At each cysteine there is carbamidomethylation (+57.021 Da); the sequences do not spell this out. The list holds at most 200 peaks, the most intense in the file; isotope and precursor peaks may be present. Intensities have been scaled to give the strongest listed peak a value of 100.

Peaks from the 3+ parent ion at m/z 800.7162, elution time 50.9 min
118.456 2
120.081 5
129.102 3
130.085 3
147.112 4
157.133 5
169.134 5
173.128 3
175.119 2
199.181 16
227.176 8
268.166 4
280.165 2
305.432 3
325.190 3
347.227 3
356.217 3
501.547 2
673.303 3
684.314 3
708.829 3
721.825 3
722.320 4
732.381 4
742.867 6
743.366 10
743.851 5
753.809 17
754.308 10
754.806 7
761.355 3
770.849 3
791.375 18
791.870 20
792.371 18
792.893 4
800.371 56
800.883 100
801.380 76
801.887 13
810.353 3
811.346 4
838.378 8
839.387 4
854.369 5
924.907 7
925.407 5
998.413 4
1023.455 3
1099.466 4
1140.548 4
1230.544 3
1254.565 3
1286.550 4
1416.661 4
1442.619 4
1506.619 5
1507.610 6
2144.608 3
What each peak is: 175.119: y1; 684.314: y5; 838.378: y7; 998.413: y8; 1099.466: y9; 1506.619: y12; 753.809: y12++; 810.353: y13++; 924.907: y16++; 227.176: b2; 356.217: b3; 1442.619: y12-CH4SO; 199.181: a2; 268.166: int PVA; 754.308: y12++ 13C; 754.806: y12++ 13C2; 839.387: y7 13C; 925.407: y16++ 13C; 1507.610: y12 13C
Rank 1: LIEPVAASLPYM(ox)TCPGNHEER
Assignment confidence: very high
Alternatives: none
Molecular formula: C103H162N28O34S2 | Precursor error: +0.8 ppm | Explained intensity: 22% | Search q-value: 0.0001 | Source protein: Acid phosphatase type 7 (ACP7, Q6ZNF0)

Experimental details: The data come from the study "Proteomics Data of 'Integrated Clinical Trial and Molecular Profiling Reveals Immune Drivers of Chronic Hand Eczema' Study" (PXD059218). Taxon: Homo sapiens. Proteins were cut into peptides with trypsin. Note that the data were acquired on Orbitrap Exploris 480 with HCD fragmentation.